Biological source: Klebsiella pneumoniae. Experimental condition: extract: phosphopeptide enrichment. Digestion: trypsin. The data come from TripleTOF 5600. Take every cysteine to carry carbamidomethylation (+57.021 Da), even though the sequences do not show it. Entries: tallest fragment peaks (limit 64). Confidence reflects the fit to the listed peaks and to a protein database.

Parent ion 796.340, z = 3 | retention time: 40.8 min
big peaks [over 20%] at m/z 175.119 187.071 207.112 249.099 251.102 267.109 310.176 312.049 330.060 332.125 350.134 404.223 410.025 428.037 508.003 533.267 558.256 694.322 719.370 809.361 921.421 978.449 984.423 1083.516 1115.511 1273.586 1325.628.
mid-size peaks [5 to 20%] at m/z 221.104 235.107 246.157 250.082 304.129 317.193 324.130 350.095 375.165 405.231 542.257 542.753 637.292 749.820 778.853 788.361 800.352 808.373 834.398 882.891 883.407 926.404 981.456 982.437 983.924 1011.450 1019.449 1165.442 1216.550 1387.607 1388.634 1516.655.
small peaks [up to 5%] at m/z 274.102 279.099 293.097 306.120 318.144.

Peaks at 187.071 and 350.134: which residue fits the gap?
Spacing 163.063 -> tyrosine (Y), residue mass 163.063.

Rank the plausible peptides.
- ADYADSFTENGTHGSDSVESAAR - 99%

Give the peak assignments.
978.449 is y10, 350.134 is b3, 1115.511 is y11, 719.370 is y7, 809.361 is y16^2, 404.223 is y4, 207.112 is internal YA-28, 921.421 is y9, 558.256 is y11^2, 694.322 is y14^2, 1273.586 is y13, 533.267 is y5, 984.423 is y19^2 13C, 175.119 is y1, 332.125 is b3-18, 187.071 is b2, 251.102 is internal DY-28, 926.404 is y18^2, 235.107 is internal YA, 1387.607 is y14, 983.924 is y19^2, 1216.550 is y12, 637.292 is y13^2, 882.891 is y17^2, 834.398 is y8, 1019.449 is y20^2, 1516.655 is y15, 246.157 is y2, 317.193 is y3, 800.352 is y16-18^2, 749.820 is y15-18^2, 274.102 is internal ADS, 279.099 is internal DY

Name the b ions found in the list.
b2 and b3.

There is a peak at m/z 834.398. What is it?
m/z 834.398 is identified as y8, representing the last 8 residues (DSVESAAR), charge 1+.

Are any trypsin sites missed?
No, none.

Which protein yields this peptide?
Nucleoside diphosphate kinase (ndk, A6TCD7), residues 105 to 127.